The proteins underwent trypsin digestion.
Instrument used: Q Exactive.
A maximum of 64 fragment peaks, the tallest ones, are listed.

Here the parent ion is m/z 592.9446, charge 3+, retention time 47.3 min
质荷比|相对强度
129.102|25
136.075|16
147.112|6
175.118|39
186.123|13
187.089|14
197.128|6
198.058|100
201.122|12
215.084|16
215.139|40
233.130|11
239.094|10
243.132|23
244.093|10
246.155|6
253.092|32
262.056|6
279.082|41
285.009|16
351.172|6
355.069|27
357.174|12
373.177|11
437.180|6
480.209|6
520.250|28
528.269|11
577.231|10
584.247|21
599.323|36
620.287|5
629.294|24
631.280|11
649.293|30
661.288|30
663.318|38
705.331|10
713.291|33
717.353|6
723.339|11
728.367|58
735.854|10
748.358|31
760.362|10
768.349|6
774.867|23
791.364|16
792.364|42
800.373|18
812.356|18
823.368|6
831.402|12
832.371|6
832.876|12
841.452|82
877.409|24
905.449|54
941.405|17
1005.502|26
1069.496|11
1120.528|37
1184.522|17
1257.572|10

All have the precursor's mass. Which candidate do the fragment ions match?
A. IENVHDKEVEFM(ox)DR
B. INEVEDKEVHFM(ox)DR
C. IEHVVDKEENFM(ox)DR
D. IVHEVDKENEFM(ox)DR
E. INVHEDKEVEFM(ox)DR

It is A, IENVHDKEVEFM(ox)DR. Totals of matched b and y ions: 12 for A, 6 for B, 5 for C, 5 for D and 9 for E.

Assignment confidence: 0.99
Peak annotations:
m/z 215.139: a2
m/z 175.118: y1
m/z 1120.528: y9-CH4SO
m/z 713.291: y5
m/z 748.358: y6-CH4SO
m/z 649.293: y5-CH4SO
m/z 661.288: y10++
m/z 520.250: y4-CH4SO
m/z 1005.502: y8-CH4SO
m/z 629.294: y10-CH4SO++
m/z 243.132: b2
m/z 584.247: y4
m/z 800.373: y13-CH4SO++
m/z 812.356: y6
m/z 941.405: y7
m/z 1184.522: y9
m/z 832.876: y13++ isotope
m/z 357.174: b3
m/z 1069.496: y8
m/z 832.371: y13++
m/z 823.368: y13-H2O++
m/z 437.180: y3